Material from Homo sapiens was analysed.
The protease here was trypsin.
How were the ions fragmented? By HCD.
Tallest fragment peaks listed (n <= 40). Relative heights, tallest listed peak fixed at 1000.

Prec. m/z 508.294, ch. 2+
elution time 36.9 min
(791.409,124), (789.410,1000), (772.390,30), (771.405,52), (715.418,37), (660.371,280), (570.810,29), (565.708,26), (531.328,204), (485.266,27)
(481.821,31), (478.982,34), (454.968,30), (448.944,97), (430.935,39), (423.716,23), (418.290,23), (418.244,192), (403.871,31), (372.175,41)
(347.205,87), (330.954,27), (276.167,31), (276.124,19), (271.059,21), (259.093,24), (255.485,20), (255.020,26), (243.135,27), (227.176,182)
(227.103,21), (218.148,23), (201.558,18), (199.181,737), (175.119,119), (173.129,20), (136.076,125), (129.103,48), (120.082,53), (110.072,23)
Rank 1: LIEELAATR
Match probability: 99%
Close rivals: n/a
Formula: C44H78N12O15; Calculated mass: 1014.5710 Da; Matched intensity: 75%; Backbone bonds with an ion: 7 of 8; Residues the ladder does not order: none
Fragment ions: y7 at 789.410 | a2 at 199.181 | y6 at 660.371 | y5 at 531.328 | y4 at 418.244 | b2 at 227.176 | y1 at 175.119 | y3 at 347.205 | y7-H2O at 771.405 | y2 at 276.167 | y7-NH3 at 772.390 | internal IE at 243.135 | b4 at 485.266 | internal EE at 259.093